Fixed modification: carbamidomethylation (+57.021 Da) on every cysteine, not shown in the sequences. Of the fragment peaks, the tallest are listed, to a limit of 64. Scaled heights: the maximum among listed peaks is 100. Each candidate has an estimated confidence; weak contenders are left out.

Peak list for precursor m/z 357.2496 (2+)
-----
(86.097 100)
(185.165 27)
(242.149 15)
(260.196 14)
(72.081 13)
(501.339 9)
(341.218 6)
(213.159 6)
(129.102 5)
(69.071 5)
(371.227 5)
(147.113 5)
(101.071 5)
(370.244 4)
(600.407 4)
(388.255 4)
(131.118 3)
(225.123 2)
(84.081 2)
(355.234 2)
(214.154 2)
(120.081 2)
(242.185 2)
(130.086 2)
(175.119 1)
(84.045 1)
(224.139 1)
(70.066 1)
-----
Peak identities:
147.11,y1 +K
260.20,y2 +I
388.26,y4 +AG
501.34,y5 +L
600.41,y6 +V
213.16,b2 +LV
129.10,y1-18
130.09,y1-17
242.19,y2-18
370.24,y4-18
371.23,y4-17
185.17,a2
242.15,int LAG
341.22,int VLAG
355.23,int LAGI
72.08,immonium V
84.08,immonium K-17
86.10,immonium L/I
Interpretation: LVLAGIK (secure)
Modified residues: none; Precursor mass error: -0.1 ppm; Explained intensity: 91%; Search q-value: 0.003; Observed mass: 712.485 Da; Residues the ladder does not order: A4-G5

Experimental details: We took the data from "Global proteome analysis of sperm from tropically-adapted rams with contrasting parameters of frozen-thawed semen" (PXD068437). This one is from Ovis aries. Label-free shotgun proteomics of sperm from tropically adapted hair rams classified as high or low semen freezability based on the loss of post-thaw motility. Each ram contributed two pooled sperm samples, from odd- and even-numbered collection days, each run in technical duplicate. The aim was to find proteins linked to sperm cryotolerance. Sample details: strain: hair sheep. The peptides come from proteins digested with trypsin. The experiment used Q Exactive Plus as its mass spectrometer.